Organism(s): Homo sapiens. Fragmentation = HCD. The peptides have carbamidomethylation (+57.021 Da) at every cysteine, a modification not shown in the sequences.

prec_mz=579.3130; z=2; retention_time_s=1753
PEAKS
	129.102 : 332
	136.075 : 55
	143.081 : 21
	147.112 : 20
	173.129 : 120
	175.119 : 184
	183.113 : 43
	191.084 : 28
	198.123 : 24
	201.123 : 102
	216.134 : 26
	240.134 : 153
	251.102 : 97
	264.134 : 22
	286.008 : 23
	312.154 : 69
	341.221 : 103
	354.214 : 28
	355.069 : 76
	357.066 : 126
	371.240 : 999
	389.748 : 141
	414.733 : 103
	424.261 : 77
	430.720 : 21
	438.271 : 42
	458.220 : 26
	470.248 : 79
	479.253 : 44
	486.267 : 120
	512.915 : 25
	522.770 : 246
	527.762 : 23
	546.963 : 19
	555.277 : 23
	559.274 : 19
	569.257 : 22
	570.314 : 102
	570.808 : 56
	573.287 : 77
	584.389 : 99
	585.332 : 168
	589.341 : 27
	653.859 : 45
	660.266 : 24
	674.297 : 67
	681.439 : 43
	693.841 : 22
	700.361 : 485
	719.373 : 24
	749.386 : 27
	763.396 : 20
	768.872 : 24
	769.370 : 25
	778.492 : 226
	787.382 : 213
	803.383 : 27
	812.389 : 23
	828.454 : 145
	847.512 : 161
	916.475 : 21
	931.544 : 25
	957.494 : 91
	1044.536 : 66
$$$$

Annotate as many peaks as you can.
[(175.12, "y1 +R"), (371.24, "y3 +PV"), (486.27, "y4 +D"), (585.33, "y5 +V"), (700.36, "y6 +D"), (828.45, "y7 +K"), (414.73, "y7^2"), (957.49, "y8 +E"), (479.25, "y8^2"), (1044.54, "y9 +S"), (522.77, "y9^2"), (201.12, "b2 +LS"), (573.29, "b5 +EKD"), (787.38, "b7 +VD"), (354.21, "y3-NH3"), (470.25, "y8-H2O^2"), (183.11, "b2-H2O"), (312.15, "b3-H2O"), (555.28, "b5-H2O"), (769.37, "b7-H2O"), (173.13, "a2"), (458.22, "KDVD internal")]

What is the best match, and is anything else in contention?
* LSEKDVDPVR	confident